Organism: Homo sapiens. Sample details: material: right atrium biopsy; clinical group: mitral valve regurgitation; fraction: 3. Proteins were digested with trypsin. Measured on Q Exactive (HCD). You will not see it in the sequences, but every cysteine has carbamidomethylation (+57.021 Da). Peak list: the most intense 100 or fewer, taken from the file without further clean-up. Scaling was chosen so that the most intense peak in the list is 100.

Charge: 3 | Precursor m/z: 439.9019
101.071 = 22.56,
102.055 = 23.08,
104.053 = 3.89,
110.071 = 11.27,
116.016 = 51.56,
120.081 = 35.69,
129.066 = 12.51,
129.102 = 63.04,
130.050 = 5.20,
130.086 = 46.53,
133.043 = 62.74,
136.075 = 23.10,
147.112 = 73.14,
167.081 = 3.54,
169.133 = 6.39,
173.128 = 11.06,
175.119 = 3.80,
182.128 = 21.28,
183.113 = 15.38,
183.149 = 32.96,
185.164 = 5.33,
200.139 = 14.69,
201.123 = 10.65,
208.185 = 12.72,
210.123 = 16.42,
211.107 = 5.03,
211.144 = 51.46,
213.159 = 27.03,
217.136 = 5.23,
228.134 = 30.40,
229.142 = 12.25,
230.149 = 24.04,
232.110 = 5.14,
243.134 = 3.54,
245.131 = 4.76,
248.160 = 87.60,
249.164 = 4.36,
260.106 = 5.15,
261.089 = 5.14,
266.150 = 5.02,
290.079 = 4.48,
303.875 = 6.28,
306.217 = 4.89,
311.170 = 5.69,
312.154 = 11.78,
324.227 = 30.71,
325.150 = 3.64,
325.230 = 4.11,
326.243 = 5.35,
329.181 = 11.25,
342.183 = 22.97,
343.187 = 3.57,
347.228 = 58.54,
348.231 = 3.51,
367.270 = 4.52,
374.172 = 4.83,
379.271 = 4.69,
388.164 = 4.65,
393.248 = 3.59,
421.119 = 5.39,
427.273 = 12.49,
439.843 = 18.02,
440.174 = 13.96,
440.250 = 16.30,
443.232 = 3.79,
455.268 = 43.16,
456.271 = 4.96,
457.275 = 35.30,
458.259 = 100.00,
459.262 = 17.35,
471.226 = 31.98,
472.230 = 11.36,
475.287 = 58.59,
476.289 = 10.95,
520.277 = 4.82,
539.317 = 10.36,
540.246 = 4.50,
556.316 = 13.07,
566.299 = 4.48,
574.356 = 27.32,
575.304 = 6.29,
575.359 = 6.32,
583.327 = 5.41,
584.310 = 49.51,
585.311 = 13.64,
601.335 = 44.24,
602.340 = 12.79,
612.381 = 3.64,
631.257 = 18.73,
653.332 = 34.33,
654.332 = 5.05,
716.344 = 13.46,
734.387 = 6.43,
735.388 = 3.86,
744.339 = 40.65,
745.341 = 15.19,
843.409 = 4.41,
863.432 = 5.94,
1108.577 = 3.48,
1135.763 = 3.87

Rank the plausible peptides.
LPLMECVQVTK
Chance of being right: 0.99

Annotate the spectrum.
mz,ion
147.112,y(1) +K
248.160,y(2) +T
347.228,y(3) +V
475.287,y(4) +Q
574.356,y(5) +V
734.387,y(6) +C
863.432,y(7) +E
211.144,b(2) +LP
324.227,b(3) +L
455.268,b(4) +M
584.310,b(5) +E
744.339,b(6) +C
843.409,b(7) +V
129.102,y(1)-H2O
130.086,y(1)-NH3
230.149,y(2)-H2O
457.275,y(4)-H2O
458.259,y(4)-NH3
229.142,y(4)-H2O++
306.217,b(3)-H2O
566.299,b(5)-H2O
183.149,a(2)
427.273,a(4)
556.316,a(5)
716.344,a(6)
173.128,int VT-CO
183.113,int VT-H2O
200.139,int VQ-CO
201.123,int VT
217.136,int LM-CO
228.134,int VQ
232.110,int CV-CO
245.131,int LM
260.106,int CV
261.089,int ME
290.079,int EC
311.170,int QVT-H2O
329.181,int QVT
342.183,int PLM
374.172,int LME
388.164,int CVQ
421.119,int MEC
471.226,int PLME
631.257,int PLMEC
101.071,imm(Q)
102.055,imm(E)
104.053,imm(M)
133.043,imm(C(cam))
249.164,y(2) isotope
325.230,b(3) isotope
343.187,int PLM isotope
348.231,y(3) isotope
456.271,b(4) isotope
459.262,y(4)-NH3 isotope
472.230,int PLME isotope
476.289,y(4) isotope
575.359,y(5) isotope
585.311,b(5) isotope
735.388,y(6) isotope
745.341,b(6) isotope